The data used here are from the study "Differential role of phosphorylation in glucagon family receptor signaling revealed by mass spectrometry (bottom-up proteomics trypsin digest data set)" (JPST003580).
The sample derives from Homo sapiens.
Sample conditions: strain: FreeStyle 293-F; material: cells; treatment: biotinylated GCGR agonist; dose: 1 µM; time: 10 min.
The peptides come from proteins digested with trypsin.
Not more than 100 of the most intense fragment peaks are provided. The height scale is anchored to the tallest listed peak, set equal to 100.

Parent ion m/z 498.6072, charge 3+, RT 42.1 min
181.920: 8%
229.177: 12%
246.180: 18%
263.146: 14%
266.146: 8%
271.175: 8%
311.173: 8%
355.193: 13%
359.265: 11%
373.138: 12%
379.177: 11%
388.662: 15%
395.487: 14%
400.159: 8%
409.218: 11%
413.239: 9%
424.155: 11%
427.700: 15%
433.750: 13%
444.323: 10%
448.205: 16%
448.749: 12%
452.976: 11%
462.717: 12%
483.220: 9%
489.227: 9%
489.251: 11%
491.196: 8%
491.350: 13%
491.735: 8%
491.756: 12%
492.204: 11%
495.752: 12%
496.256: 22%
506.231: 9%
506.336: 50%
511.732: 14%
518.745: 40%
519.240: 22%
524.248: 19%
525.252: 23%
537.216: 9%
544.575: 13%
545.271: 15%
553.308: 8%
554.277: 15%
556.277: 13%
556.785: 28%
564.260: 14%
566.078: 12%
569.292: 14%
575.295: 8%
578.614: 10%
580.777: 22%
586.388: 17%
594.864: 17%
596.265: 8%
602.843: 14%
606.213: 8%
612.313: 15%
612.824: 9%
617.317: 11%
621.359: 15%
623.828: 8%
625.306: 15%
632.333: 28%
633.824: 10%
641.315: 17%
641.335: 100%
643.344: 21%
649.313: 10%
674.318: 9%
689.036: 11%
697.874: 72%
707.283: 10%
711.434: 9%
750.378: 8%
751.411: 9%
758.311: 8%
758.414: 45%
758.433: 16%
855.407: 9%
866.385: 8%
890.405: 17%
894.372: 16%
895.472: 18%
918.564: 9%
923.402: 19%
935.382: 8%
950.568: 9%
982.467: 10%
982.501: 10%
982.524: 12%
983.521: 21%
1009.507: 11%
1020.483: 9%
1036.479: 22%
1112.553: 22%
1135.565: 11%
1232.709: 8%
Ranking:
1. VLGIESHHDFLVK, probability 99%
PTMs: none | Theoretical neutral mass: 1492.8038 Da | Precursor error: -2.7 ppm | Backbone bonds with an ion: 11 of 12 | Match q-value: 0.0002 | Protein match: Armadillo repeat-containing X-linked protein 3 (ARMCX3, Q9UH62) | Species: Homo sapiens | Order taken from the database: V12-K13
Annotation:
y(2) +VK: 246.180
y(3) +L: 359.265
y(4) +F: 506.336
y(5) +D: 621.359
y(6) +H: 758.414
y(7) +H: 895.472
y(8) +S: 982.501
y(8)^2: 491.756
y(9)^2 +E: 556.277
y(10)^2 +I: 612.824
y(11)^2 +G: 641.335
y(12)^2 +L: 697.874
b(10): 1135.565
y(11)-H2O^2: 632.333
internal-HDF: 400.159
internal-LGIE: 413.239
internal-ESHH: 491.196
internal-HHDF: 537.216